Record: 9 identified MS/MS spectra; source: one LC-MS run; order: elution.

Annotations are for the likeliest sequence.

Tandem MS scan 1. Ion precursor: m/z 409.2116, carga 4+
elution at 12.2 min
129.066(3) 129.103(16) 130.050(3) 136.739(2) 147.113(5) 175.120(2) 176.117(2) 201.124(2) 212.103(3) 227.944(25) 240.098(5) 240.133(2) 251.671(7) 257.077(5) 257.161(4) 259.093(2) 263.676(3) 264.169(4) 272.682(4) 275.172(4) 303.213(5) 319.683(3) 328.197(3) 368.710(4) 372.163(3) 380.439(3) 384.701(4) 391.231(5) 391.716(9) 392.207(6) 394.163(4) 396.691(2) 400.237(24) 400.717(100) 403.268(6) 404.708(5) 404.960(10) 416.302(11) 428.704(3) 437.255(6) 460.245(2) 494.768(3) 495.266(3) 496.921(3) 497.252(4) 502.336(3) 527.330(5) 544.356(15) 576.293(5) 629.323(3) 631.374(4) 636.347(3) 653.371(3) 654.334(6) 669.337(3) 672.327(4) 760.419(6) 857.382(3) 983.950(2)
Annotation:
| m/z | ion |
|---|---|
| 147.11 | y1 +K |
| 275.17 | y2 +Q |
| 403.27 | y3 +K |
| 502.34 | y4 +V |
| 251.67 | y4^2+ |
| 631.37 | y5 +E |
| 760.42 | y6 +E |
| 437.26 | y7^2+ +L |
| 494.77 | y8^2+ +D |
| 129.10 | y1-H2O |
| 257.16 | y2-H2O |
| 240.10 | b2-NH3 |
| 372.16 | b6-H2O^2+ |
| 857.38 | b7-NH3 |
| 428.70 | b7-H2O^2+ |
| 404.71 | precursor-H2O^4+ |
| 404.96 | precursor-NH3^4+ |
| 495.27 | y8^2+ iso1 |
Potential peptides: {"QQM[+15.9949]NKDLEEVKQK": "99%"}

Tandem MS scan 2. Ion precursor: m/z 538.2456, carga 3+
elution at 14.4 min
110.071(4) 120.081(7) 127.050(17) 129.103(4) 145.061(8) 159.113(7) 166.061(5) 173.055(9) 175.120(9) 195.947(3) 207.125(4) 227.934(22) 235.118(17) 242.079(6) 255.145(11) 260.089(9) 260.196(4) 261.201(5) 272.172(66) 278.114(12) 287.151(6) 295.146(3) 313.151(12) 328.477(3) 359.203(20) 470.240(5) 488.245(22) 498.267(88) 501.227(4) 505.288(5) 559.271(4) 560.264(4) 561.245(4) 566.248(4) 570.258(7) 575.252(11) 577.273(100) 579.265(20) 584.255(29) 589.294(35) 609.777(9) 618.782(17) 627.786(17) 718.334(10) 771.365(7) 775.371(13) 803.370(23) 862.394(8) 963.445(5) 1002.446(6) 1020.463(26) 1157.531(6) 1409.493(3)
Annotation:
| m/z | ion |
|---|---|
| 175.12 | y1 +R |
| 272.17 | y2 +P |
| 359.20 | y3 +S |
| 488.25 | y4 +E |
| 589.29 | y5 +T |
| 295.15 | y5^2+ |
| 718.33 | y6 +E |
| 862.39 | y8 +GS |
| 963.45 | y9 +T |
| 1020.46 | y10 +G |
| 1157.53 | y11 +H |
| 579.27 | y11^2+ |
| 627.79 | y12^2+ +P |
| 173.06 | b2 +GD |
| 260.09 | b3 +S |
| 255.15 | y2-NH3 |
| 470.24 | y4-H2O |
| 1002.45 | y10-H2O |
| 570.26 | y11-H2O^2+ |
| 618.78 | y12-H2O^2+ |
| 242.08 | b3-H2O |
| 575.25 | b6-H2O |
| 145.06 | a2 |
| 207.13 | int PH-CO |
| 235.12 | int PH |
| 110.07 | imm H |
Potential peptides: {"GDSVPHGTGSETESPR": "99%"}
Another precursor seems to contribute: FRGTDPEPR (2+), giving y4 498.27, b5 577.27, y7 771.37, b7 803.37

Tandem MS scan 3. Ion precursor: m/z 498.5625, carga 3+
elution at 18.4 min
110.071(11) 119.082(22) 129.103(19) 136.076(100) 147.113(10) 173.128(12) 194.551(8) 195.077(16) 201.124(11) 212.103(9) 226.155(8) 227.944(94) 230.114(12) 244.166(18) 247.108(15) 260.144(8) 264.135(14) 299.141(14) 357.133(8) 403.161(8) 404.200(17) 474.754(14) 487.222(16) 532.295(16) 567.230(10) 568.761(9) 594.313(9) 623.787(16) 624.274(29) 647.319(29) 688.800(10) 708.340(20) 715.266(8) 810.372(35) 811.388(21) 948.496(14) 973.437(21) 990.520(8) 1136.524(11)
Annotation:
| m/z | ion |
|---|---|
| 147.11 | y1 +K |
| 244.17 | y2 +P |
| 404.20 | y3 +C[+57.0215] |
| 532.30 | y4 +K |
| 647.32 | y5 +D |
| 810.37 | y6 +Y |
| 973.44 | y7 +Y |
| 487.22 | y7^2+ |
| 1136.52 | y8 +Y |
| 568.76 | y8^2+ |
| 230.11 | b2 +TQ |
| 129.10 | y1-H2O |
| 226.16 | y2-H2O |
| 623.79 | y9-H2O^2+ |
| 624.27 | y9-NH3^2+ |
| 212.10 | b2-H2O |
| 136.08 | imm Y |
Potential peptides: {"TQQYYYDKC[+57.0215]PK": "99%"}

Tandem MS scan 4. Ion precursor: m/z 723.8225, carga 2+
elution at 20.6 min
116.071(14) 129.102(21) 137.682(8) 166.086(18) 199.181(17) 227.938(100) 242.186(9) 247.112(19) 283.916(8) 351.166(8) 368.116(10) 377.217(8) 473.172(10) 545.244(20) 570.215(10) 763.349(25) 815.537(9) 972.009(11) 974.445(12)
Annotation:
| m/z | ion |
|---|---|
| 116.07 | y1 +P |
| 247.11 | b2 +VM[+15.9949] |
| 763.35 | b6 |
| 974.45 | b8 +PN |
| 545.24 | b9^2+ +D |
| 570.22 | y5-NH3 |
Potential peptides: {"VM[+15.9949]LKC[+57.0215]DPNDQNP": "85%"}

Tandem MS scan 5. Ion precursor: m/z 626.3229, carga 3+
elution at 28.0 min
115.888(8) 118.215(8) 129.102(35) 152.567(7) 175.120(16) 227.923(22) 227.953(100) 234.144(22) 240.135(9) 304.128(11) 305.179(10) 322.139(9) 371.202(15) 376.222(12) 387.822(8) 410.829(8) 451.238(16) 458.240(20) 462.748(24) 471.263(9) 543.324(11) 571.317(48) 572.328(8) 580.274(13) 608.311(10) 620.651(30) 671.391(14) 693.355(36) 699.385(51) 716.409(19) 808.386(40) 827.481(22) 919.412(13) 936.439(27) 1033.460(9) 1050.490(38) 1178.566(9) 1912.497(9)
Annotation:
| m/z | ion |
|---|---|
| 175.12 | y1 +R |
| 451.24 | y3 +FE |
| 580.27 | y4 +E |
| 693.36 | y5 +L |
| 808.39 | y6 +D |
| 936.44 | y7 +Q |
| 1050.49 | y8 +N |
| 1178.57 | y9 +K |
| 371.20 | b3 +RVD |
| 458.24 | b4 +S |
| 571.32 | b5 +L |
| 699.39 | b6 +Q |
| 827.48 | b7 +K |
| 471.26 | b8^2+ +N |
| 919.41 | y7-NH3 |
| 1033.46 | y8-NH3 |
| 462.75 | b8-NH3^2+ |
| 543.32 | a5 |
| 620.65 | precursor-NH3^3+ |
Potential peptides: {"RVDSLQKNQDLEFER": "99%"}

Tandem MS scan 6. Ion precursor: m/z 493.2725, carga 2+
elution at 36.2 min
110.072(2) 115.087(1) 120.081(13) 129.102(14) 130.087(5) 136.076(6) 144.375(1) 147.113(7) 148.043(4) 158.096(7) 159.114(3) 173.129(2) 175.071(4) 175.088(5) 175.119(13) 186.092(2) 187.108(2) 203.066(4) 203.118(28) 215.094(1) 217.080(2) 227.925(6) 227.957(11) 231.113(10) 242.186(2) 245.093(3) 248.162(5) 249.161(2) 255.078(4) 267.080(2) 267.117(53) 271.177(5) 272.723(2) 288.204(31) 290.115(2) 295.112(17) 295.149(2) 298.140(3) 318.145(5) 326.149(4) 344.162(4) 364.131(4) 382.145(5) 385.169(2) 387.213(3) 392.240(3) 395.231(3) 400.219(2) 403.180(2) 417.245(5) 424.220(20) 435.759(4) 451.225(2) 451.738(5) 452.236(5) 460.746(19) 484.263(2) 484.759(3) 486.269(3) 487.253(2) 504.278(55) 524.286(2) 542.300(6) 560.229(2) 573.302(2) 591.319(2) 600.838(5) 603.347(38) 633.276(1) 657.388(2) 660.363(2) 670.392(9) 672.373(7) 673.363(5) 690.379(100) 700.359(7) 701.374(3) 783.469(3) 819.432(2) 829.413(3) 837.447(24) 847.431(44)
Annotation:
| m/z | ion |
|---|---|
| 147.11 | y1 +K |
| 248.16 | y2 +T |
| 395.23 | y3 +F |
| 542.30 | y4 +F |
| 670.39 | y5 +K |
| 783.47 | y6 +L |
| 392.24 | y6^2+ |
| 435.76 | y7^2+ +S |
| 203.07 | b2 +DS |
| 591.32 | b5 +LKF |
| 129.10 | y1-H2O |
| 130.09 | y1-NH3 |
| 524.29 | y4-H2O |
| 298.14 | b3-H2O |
| 573.30 | b5-H2O |
| 175.07 | a2 |
| 484.26 | precursor-H2O^2+ |
| 484.76 | precursor-NH3^2+ |
| 120.08 | imm F |
Potential peptides: {"DSLKFFTK": "90%"}
Another precursor seems to contribute: M[+15.9949]FSVSELR (2+), giving y1 175.12, y2 288.20, b2 295.11, b3 382.15, y3 417.25, y4 504.28, y5 603.35, y6 690.38, y7 837.45

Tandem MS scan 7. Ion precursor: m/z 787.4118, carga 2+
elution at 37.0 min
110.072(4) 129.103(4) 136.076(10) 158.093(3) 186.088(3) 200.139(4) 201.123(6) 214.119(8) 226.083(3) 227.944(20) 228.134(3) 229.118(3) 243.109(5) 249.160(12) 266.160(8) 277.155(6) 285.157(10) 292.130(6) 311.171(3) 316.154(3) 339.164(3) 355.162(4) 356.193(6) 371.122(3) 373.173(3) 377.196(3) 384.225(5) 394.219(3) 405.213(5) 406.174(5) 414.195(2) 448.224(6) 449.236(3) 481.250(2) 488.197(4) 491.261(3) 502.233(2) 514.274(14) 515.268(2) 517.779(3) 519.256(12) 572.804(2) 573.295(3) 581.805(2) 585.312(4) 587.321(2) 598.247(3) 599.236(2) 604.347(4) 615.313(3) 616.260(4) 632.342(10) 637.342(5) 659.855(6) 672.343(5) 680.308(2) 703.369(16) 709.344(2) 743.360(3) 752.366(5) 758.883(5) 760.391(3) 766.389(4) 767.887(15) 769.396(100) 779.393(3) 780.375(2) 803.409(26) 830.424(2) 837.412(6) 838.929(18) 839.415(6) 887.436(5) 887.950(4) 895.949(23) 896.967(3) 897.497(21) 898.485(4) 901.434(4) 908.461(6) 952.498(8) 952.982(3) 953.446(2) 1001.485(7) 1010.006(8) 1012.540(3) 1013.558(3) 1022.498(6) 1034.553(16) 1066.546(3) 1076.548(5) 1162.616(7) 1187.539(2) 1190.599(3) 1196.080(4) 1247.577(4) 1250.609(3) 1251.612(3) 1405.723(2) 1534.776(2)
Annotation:
| m/z | ion |
|---|---|
| 448.22 | y4 |
| 680.31 | y6 +MT |
| 1076.55 | y10 |
| 1190.60 | y11 +N |
| 214.12 | b2 +VN |
| 285.16 | b3 +A |
| 384.23 | b4 +V |
| 129.10 | y1-H2O |
| 672.34 | y13-NH3^2+ |
Potential peptides: {"VNAVNPTVVMTPM[+15.9949]GK": "85%", "VNAVNPTVVM[+15.9949]TPMGK": "5%"}
The peaks do not settle the modification site.
Another precursor seems to contribute: IYQNIQDGSLDLNAAESGVQHKPSAPQGGR (4+), giving b2 277.16, b3 405.21, y5 514.27, b4 519.26, y6 585.31, b5 632.34, y8 769.40, y9 897.50, y10 1034.55, y11 1162.62, y15 1534.78

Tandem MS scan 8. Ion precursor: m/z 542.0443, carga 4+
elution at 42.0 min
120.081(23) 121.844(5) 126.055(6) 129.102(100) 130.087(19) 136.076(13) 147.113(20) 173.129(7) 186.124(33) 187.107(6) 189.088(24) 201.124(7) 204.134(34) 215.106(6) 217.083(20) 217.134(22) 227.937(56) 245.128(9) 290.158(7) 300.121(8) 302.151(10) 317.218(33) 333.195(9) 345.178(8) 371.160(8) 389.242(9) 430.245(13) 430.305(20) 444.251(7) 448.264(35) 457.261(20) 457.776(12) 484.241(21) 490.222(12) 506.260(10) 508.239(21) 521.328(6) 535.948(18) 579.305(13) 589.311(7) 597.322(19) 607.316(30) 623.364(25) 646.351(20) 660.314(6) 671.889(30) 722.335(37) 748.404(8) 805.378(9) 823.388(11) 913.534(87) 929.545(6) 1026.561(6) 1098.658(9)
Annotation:
| m/z | ion |
|---|---|
| 147.11 | y1 +K |
| 204.13 | y2 +G |
| 317.22 | y3 +L |
| 430.31 | y4 +I |
| 913.53 | y9 |
| 521.33 | y10^2+ +K |
| 1098.66 | y11 +G |
| 623.36 | y12^2+ +F |
| 671.89 | y13^2+ +P |
| 448.26 | y13^3+ |
| 217.08 | b2 +SE |
| 345.18 | b3 +K |
| 508.24 | b4 +Y |
| 607.32 | b5 +V |
| 722.34 | b6 +D |
| 823.39 | b7 +T |
| 129.10 | y1-H2O |
| 130.09 | y1-NH3 |
| 186.12 | y2-H2O |
| 187.11 | y2-NH3 |
| 490.22 | b4-H2O |
| 805.38 | b7-H2O |
| 189.09 | a2 |
| 217.13 | int PF-CO |
| 245.13 | int PF |
| 300.12 | int PSD |
| 302.15 | int PFG |
| 333.20 | int FGK |
| 371.16 | int PSDA |
| 430.25 | int PFGK |
| 484.24 | int PSDAL |
| 506.26 | int KYVD |
| 597.32 | int PSDALI |
| 120.08 | imm F |
| 136.08 | imm Y |
Potential peptides: {"SEKYVDTPFGKPSDALILGK": "99%"}

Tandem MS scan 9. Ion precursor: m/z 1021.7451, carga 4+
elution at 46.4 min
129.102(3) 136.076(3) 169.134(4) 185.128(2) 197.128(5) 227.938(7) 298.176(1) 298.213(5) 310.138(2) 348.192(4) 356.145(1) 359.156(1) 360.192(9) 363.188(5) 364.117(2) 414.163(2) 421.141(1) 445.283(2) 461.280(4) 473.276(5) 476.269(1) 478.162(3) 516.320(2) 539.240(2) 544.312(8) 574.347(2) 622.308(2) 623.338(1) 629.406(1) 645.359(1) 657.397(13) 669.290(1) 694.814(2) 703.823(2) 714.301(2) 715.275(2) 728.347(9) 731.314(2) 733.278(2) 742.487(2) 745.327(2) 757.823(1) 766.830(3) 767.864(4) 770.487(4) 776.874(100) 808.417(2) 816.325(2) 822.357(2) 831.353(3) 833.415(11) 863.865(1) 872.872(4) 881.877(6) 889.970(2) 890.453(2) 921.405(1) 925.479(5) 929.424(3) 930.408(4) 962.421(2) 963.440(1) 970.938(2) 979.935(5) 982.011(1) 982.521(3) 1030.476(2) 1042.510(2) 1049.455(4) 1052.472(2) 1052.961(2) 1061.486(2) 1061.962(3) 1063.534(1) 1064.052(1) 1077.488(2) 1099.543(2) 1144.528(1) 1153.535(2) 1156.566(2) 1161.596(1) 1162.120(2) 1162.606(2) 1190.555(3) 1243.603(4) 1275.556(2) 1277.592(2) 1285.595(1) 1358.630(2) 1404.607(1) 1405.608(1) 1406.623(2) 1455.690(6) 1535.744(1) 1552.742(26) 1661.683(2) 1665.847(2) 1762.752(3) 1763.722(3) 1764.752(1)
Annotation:
| m/z | ion |
|---|---|
| 363.19 | y3 +SEK |
| 476.27 | y4 +I |
| 623.34 | y5 +F |
| 808.42 | y7 +GQ |
| 1099.54 | y10 +GPH |
| 1156.57 | y11 +G |
| 1243.60 | y12 +S |
| 622.31 | y12^2+ |
| 1358.63 | y13 +D |
| 1455.69 | y14 +P |
| 728.35 | y14^2+ |
| 1552.74 | y15 +P |
| 776.87 | y15^2+ |
| 1665.85 | y16 +L |
| 833.42 | y16^2+ |
| 889.97 | y17^2+ +L |
| 925.48 | y18^2+ +A |
| 982.01 | y19^2+ +L |
| 1063.53 | y20^2+ +Y |
| 1161.60 | y22^2+ +PV |
| 364.12 | b3 +TDM[+15.9949] |
| 421.14 | b4 +G |
| 478.16 | b5 +G |
| 733.28 | b8 +PSA |
| 962.42 | b10 +TK |
| 1049.46 | b11 +S |
| 1275.56 | b13 +PE |
| 1404.61 | b14 +E |
| 731.31 | b15^2+ +G |
| 766.83 | b16^2+ +A |
| 1661.68 | b17 +E |
| 831.35 | b17^2+ |
| 1762.75 | b18 +T |
| 881.88 | b18^2+ |
| 930.41 | b19^2+ +P |
| 979.94 | b20^2+ +V |
| 1061.49 | b21^2+ +Y |
| 1153.54 | b23^2+ +LA |
| 129.10 | y1-H2O |
| 767.86 | y15-H2O^2+ |
| 414.16 | b5-CH4SO |
| 715.28 | b8-H2O |
| 816.33 | b9-H2O |
| 757.82 | b16-H2O^2+ |
| 822.36 | b17-H2O^2+ |
| 872.87 | b18-H2O^2+ |
| 921.41 | b19-H2O^2+ |
| 970.94 | b20-H2O^2+ |
| 1052.47 | b21-H2O^2+ |
| 1052.96 | b21-NH3^2+ |
| 1144.53 | b23-H2O^2+ |
| 169.13 | int PV-CO |
| 185.13 | int LA |
| 197.13 | int PV |
| 298.18 | int TPV |
| 298.21 | int LAL |
| 310.14 | int PPD |
| 348.19 | int YLA |
| 356.15 | int PEE |
| 359.16 | int GAET |
| 360.19 | int PVY |
| 473.28 | int PVYL |
| 544.31 | int PVYLA |
| 657.40 | int PVYLAL |
| 136.08 | imm Y |
| 1405.61 | b14 iso1 |
| 1406.62 | b14 iso2 |
Potential peptides: {"TDM[+15.9949]GGPSATKSPEEGAETPVYLALLPPDSGGPHGQFISEK": "99%"}

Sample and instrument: The study's record names Mus musculus and Heterocephalus glaber. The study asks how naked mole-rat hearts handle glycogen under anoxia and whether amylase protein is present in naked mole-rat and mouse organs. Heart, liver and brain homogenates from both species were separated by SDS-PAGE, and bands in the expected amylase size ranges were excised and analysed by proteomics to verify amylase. Proteins were digested with trypsin. Instrument: Orbitrap Exploris 480 (fragmentation by HCD).